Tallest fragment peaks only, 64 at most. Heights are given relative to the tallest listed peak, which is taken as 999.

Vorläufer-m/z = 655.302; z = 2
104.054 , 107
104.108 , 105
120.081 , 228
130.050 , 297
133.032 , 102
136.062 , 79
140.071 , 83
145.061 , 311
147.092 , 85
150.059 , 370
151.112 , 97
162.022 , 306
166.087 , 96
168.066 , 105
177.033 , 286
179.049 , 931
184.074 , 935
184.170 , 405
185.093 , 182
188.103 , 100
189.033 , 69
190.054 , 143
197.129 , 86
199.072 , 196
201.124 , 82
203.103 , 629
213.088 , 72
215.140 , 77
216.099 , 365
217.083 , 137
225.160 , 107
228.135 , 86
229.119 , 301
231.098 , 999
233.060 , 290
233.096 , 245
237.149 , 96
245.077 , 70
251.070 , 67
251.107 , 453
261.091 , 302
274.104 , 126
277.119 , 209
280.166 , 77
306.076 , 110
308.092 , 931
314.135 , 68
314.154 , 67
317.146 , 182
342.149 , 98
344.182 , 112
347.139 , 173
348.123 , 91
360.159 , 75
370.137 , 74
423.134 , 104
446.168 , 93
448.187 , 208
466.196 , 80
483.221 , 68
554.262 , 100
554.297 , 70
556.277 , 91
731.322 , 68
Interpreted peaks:
150.059	y1
251.107	y2
466.196	y4
231.098	b2
344.182	b3
731.322	b7
233.096	y2-H2O
347.139	y3-H2O
348.123	y3-NH3
448.187	y4-H2O
213.088	b2-H2O
203.103	a2
274.104	internal GDT
317.146	internal TNT
104.054	imm M
Candidate: TELNGDTITNTM
Certainty: 0.99
Modified residues: none
Elemental formula: C52H88N14O23S
Theoretical neutral mass: 1308.5867 Da
Matched intensity: 29%
Backbone bonds with an ion: 6 of 11

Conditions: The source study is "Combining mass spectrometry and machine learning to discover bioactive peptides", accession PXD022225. The sample originates from Mus musculus. The sample: material: liver; strain: C57BL/KS; genotype: Lepr db/+; health: lean control; time: age 15 weeks. There was no protease digestion in this experiment. Fragmentation used: HCD.